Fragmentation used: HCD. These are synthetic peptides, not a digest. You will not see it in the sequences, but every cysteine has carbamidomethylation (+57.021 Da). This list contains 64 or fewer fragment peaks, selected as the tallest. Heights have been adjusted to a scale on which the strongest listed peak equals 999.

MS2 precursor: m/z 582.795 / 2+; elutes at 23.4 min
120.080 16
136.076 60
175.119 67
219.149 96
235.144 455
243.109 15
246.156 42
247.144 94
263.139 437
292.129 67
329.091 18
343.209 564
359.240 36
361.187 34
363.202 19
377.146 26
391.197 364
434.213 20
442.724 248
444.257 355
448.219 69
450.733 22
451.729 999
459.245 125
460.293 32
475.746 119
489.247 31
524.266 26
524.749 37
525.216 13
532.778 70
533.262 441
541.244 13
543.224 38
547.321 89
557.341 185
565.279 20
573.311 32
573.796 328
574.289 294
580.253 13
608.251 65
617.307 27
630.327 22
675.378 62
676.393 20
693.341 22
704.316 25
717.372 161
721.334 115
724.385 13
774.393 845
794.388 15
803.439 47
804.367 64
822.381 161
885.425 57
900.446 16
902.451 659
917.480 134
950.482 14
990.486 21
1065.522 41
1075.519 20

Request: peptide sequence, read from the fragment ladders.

A precursor at m/z 582.795 with charge 2+ means a neutral mass of 1163.575 Da.

The y series is read from the C-terminus and starts from water plus a proton (19.018):
y1 175.119: +156.101 = R
y2 246.156: +71.037 = A
y3 343.209: +97.053 = P
y4 444.257: +101.048 = T
y5 557.341: +113.084 = L/I
y6 717.372: +160.031 = C(+57.02)
y7 774.393: +57.021 = G
y8 902.451: +128.058 = Q
y9 1065.522: +163.071 = Y
Step from the last y ion to MH+: 99.06 = V

b series, read from the N-terminus, beginning at a proton (1.007):
b2 263.139: +262.132 = a gap that may be V + Y (this step gives no order)
b3 391.197: +128.058 = Q
b4 448.219: +57.022 = G
b5 608.251: +160.032 = C(+57.02)
b6 721.334: +113.083 = L/I
b7 822.381: +101.047 = T
MH+ minus water minus the last b ion: 324.19 = an unread stretch

Match: VYQGCLTPAR, calculated mass 1163.576 Da. Caveat: nothing in these steps tells L from I.

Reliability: 0.99
Interpreted peaks: 136.076 = imm Y | 175.119 = y1 | 235.144 = a2 | 246.156 = y2 | 263.139 = b2 | 292.129 = int. YQ | 343.209 = y3 | 363.202 = a3 | 391.197 = b3 | 442.724 = y8-H2O 2+ | 444.257 = y4 | 448.219 = b4 | 451.729 = y8 2+ | 524.749 = y9-NH3 2+ | 533.262 = y9 2+ | 557.341 = y5 | 573.796 = p-H2O 2+ | 580.253 = a5 | 608.251 = b5 | 693.341 = a6 | 717.372 = y6 | 721.334 = b6 | 774.393 = y7 | 794.388 = a7 | 804.367 = b7-H2O | 822.381 = b7 | 885.425 = y8-NH3 | 902.451 = y8 | 1065.522 = y9